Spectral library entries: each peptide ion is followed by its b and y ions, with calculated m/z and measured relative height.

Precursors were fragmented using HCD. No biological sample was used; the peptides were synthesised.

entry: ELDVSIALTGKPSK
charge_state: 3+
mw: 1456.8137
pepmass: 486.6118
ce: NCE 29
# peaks
147.1128 -- 8 y(1)
234.1448 -- 3 y(2)
243.1339 -- 8 b(2)
309.1845 -- 8 y(6)++
331.1976 -- 35 y(3)
358.1609 -- 3 b(3)
365.7265 -- 11 y(7)++
401.2451 -- 42 y(8)++
457.7871 -- 24 y(9)++
459.2926 -- 4 y(4)
501.3031 -- 89 y(10)++
516.3140 -- 34 y(5)
544.2613 -- 2 b(5)
550.8373 -- 19 y(11)++
608.3508 -- 35 y(12)++
617.3617 -- 79 y(6)
664.8928 -- 3 y(13)++
730.4457 -- 56 y(7)
801.4828 -- 100 y(8)
914.5670 -- 8 y(9)
1001.5990 -- 16 y(10)

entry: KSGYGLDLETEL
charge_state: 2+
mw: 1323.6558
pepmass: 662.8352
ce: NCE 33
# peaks
132.1019 -- 100 y(1)
216.1343 -- 9 b(2)
261.1445 -- 22 y(2)
273.1557 -- 4 b(3)
361.1794 -- 7 b(7)++
362.1922 -- 26 y(3)
417.7214 -- 4 b(8)++
436.2191 -- 17 b(4)
482.2427 -- 9 b(9)++
491.2348 -- 2 y(4)
493.2405 -- 13 b(5)
532.7666 -- 15 b(10)++
597.2878 -- 11 b(11)++
606.3246 -- 46 b(6)
721.3515 -- 100 b(7)
834.4356 -- 61 b(8)
963.4782 -- 74 b(9)
1064.5259 -- 33 b(10)
1193.5685 -- 26 b(11)

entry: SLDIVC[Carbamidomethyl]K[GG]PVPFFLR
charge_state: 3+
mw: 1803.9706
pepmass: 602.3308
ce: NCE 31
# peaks
175.1190 -- 4 y(1)
201.1234 -- 29 b(2)
288.2030 -- 2 y(2)
316.1503 -- 31 b(3)
340.2000 -- 24 y(5)++
429.2344 -- 9 b(4)
435.2714 -- 7 y(3)
528.3028 -- 4 b(5)
559.3295 -- 8 y(8)++
582.3398 -- 10 y(4)
639.3448 -- 13 y(9)++
679.3926 -- 100 y(5)
688.3334 -- 2 b(6)
688.8790 -- 8 y(10)++
745.4210 -- 3 y(11)++
778.4610 -- 3 y(6)
802.9345 -- 8 y(12)++
859.4766 -- 1 y(13)++
875.5138 -- 66 y(7)
930.4713 -- 5 b(7)
1117.6517 -- 6 y(8)
1126.5925 -- 2 b(9)
1277.6824 -- 5 y(9)

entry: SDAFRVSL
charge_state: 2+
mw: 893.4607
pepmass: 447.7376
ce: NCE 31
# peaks
132.1019 -- 18 y(1)
203.0663 -- 51 b(2)
219.1339 -- 12 y(2)
274.1034 -- 4 b(3)
474.3035 -- 18 y(4)
577.2729 -- 17 b(5)
621.3719 -- 54 y(5)
676.3413 -- 6 b(6)
692.4090 -- 100 y(6)
763.3734 -- 6 b(7)
807.4359 -- 24 y(7)

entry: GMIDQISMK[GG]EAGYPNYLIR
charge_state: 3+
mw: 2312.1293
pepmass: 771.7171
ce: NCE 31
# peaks
175.1190 -- 12 y(1)
189.0692 -- 17 b(2)
288.2030 -- 5 y(2)
302.1533 -- 7 b(3)
388.2267 -- 24 y(6)++
401.2871 -- 6 y(3)
417.1802 -- 4 b(4)
469.7584 -- 4 y(7)++
545.2388 -- 6 b(5)
564.3504 -- 7 y(4)
658.3229 -- 6 b(6)
678.3933 -- 8 y(5)
719.3779 -- 10 y(11)++
745.3549 -- 2 b(7)
775.4461 -- 100 y(6)
784.8981 -- 4 y(12)++
828.4141 -- 8 y(13)++
884.9562 -- 4 y(14)++
938.5094 -- 12 y(7)
995.5309 -- 38 y(8)
1006.4989 -- 5 y(16)++
1066.5680 -- 21 y(9)
1195.6106 -- 17 y(10)
1437.7485 -- 3 y(11)
1655.8210 -- 2 y(13)

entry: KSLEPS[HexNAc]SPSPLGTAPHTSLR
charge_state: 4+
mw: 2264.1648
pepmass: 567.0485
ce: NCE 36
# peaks
175.1190 -- 13 y(1)
216.1343 -- 4 b(2)
329.2183 -- 3 b(3)
355.7008 -- 15 y(6)++
375.2350 -- 3 y(3)
383.8840 -- 8 y(11)+++
458.2609 -- 47 b(4)
470.2540 -- 23 y(9)++
476.2827 -- 5 y(4)
526.7960 -- 15 y(10)++
555.3137 -- 5 b(5)
575.3224 -- 100 y(11)++
618.8384 -- 9 y(12)++
667.3647 -- 9 y(13)++
710.3944 -- 58 y(6)
781.4315 -- 14 y(7)
882.4792 -- 10 y(8)
895.4520 -- 19 b(16)++
939.5007 -- 84 y(9)
1052.5847 -- 25 y(10)
1149.6375 -- 73 y(11)
1236.6696 -- 16 y(12)
1333.7223 -- 4 y(13)

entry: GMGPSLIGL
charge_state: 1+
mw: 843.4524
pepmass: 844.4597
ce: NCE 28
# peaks
246.0907 -- 3 b(3)
302.2074 -- 5 y(3)
343.1435 -- 7 b(4)
415.2915 -- 7 y(4)
430.1755 -- 14 b(5)
543.2595 -- 100 b(6)
599.3763 -- 32 y(6)
656.3436 -- 90 b(7)
713.3651 -- 16 b(8)
787.4382 -- 1 y(8)

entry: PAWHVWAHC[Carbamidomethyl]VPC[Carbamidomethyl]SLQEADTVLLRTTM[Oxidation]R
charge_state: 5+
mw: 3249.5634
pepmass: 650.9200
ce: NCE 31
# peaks
169.0972 -- 4 b(2)
175.1190 -- 6 y(1)
355.1765 -- 2 b(3)
382.5081 -- 5 b(9)+++
397.2211 -- 2 y(6)++
415.5309 -- 10 b(10)+++
447.8818 -- 2 b(11)+++
453.7631 -- 11 y(7)++
492.2354 -- 18 b(4)
493.2432 -- 12 b(8)++
501.2254 -- 5 b(12)+++
503.2973 -- 8 y(8)++
524.2497 -- 2 y(4)
553.8212 -- 39 y(9)++
573.2585 -- 33 b(9)++
591.3038 -- 10 b(5)
611.3347 -- 38 y(10)++
622.7927 -- 69 b(10)++
646.8532 -- 63 y(11)++
669.6714 -- 4 y(17)+++
671.3191 -- 8 b(11)++
711.3745 -- 95 y(12)++
751.3344 -- 21 b(12)++
775.4037 -- 100 y(13)++
777.3831 -- 9 b(6)
794.8505 -- 26 b(13)++
831.9458 -- 8 y(14)++
848.4202 -- 7 b(7)
851.3925 -- 6 b(14)++
875.4618 -- 5 y(15)++
915.4218 -- 5 b(15)++
985.4791 -- 6 b(8)
1145.5098 -- 6 b(9)
1244.5782 -- 32 b(10)

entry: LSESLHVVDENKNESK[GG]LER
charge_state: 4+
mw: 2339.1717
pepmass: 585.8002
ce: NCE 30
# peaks
175.1190 -- 3 y(1)
201.1234 -- 7 b(2)
304.1616 -- 1 y(2)
495.2542 -- 2 y(7)++
559.3016 -- 3 y(8)++
604.3063 -- 8 y(14)+++
612.2988 -- 2 b(11)++
616.3231 -- 4 y(9)++
642.0009 -- 3 y(15)+++
659.3835 -- 1 y(4)
667.3409 -- 1 b(6)
671.0116 -- 11 y(16)+++
680.8444 -- 6 y(10)++
714.0258 -- 29 y(17)+++
738.3578 -- 11 y(11)++
743.0365 -- 100 y(18)+++
787.8921 -- 14 y(12)++
837.4263 -- 13 y(13)++
875.4581 -- 4 y(6)
905.9557 -- 9 y(14)++
962.4978 -- 1 y(15)++
989.5010 -- 7 y(7)
1006.0138 -- 2 y(16)++

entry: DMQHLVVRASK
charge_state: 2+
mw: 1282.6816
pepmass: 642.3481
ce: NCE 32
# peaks
147.1128 -- 13 y(1)
234.1448 -- 8 y(2)
247.0747 -- 18 b(2)
305.1819 -- 7 y(3)
375.1333 -- 12 b(3)
455.2851 -- 63 y(8)++
461.2831 -- 19 y(4)
490.2607 -- 10 b(8)++
512.1922 -- 49 b(4)
519.3143 -- 12 y(9)++
525.7793 -- 10 b(9)++
560.3515 -- 40 y(5)
569.2953 -- 18 b(10)++
584.8346 -- 38 y(10)++
625.2762 -- 31 b(5)
659.4199 -- 87 y(6)
724.3447 -- 21 b(6)
772.5040 -- 100 y(7)
823.4131 -- 4 b(7)
909.5629 -- 81 y(8)
979.5142 -- 7 b(8)
1037.6215 -- 10 y(9)
1050.5513 -- 5 b(9)
1137.5834 -- 4 b(10)

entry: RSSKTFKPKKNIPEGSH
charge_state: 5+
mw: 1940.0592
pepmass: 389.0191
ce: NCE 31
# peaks
156.0768 -- 100 y(1)
230.1373 -- 4 b(4)++
243.1088 -- 20 y(2)
244.1404 -- 13 b(2)
263.6164 -- 64 y(5)++
280.6612 -- 11 b(5)++
300.1302 -- 48 y(3)
331.1725 -- 29 b(3)
354.1954 -- 3 b(6)++
396.9119 -- 8 b(10)+++
418.2429 -- 21 b(7)++
429.1729 -- 31 y(4)
434.9262 -- 26 b(11)+++
459.2674 -- 36 b(4)
466.7693 -- 2 b(8)++
472.6209 -- 9 b(12)+++
494.9403 -- 2 y(13)+++
526.2256 -- 38 y(5)
530.8167 -- 5 b(9)++
553.8013 -- 2 y(10)++
560.3151 -- 2 b(5)
594.8642 -- 3 b(10)++
651.8857 -- 4 b(11)++
707.3835 -- 6 b(6)
835.4785 -- 5 b(7)